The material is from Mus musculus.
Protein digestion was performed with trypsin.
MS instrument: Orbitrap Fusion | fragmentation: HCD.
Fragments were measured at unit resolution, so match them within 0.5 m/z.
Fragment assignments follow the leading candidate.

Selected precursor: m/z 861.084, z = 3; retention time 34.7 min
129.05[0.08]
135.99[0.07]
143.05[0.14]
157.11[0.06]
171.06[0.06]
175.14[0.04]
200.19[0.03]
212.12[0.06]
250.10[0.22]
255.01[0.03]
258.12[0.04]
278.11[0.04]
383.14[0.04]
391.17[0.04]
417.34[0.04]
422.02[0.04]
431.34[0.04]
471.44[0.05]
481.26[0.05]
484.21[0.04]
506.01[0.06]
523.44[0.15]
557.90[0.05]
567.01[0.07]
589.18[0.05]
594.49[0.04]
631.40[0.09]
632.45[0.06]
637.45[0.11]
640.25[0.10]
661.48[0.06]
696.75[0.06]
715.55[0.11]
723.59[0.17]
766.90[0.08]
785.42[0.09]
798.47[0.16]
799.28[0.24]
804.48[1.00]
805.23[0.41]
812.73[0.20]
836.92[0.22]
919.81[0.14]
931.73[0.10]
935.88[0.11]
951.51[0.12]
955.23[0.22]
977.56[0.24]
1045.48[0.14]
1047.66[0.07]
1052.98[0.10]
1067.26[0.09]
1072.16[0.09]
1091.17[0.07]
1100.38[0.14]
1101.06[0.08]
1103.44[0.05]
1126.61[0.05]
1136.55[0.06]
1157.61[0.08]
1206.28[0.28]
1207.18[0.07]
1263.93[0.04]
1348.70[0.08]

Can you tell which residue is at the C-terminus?
K (lysine).

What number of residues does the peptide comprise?
It contains 25 residues.

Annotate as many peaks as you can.
431.34 [y3 +RQK], 417.34 [y7^2+], 1045.48 [y9 +PD], 523.44 [y9^2+], 567.01 [y10^2+ +S], 631.40 [y11^2+ +E], 1348.70 [y12 +S], 723.59 [y13^2+ +P], 766.90 [y14^2+ +S], 919.81 [y17^2+ +AFS], 1072.16 [y20^2+ +PAH], 1100.38 [y21^2+ +G], 1157.61 [y22^2+ +N], 1206.28 [y23^2+ +P], 804.48 [y23^3+], 171.06 [b2 +GL], 1136.55 [b12], 812.73 [b24^3+], 129.05 [y1-18], 258.12 [y2-17], 250.10 [b3-18], 1067.26 [b22-18^2+], 143.05 [a2], 798.47 [b9-17 or y23-18^3+]

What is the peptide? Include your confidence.
GLPNGPAHAFSSPSESPDSTVDRQK (prob. 0.99)

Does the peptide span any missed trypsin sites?
Missed cleavage count: 1; located after R23.

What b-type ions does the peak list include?
b2, b12 and b24.

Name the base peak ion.
The ion observed at m/z 804.48 is y23^3+. It represents the last 23 residues (PNGPAHAFSSPSESPDSTVDRQK), charge 3+.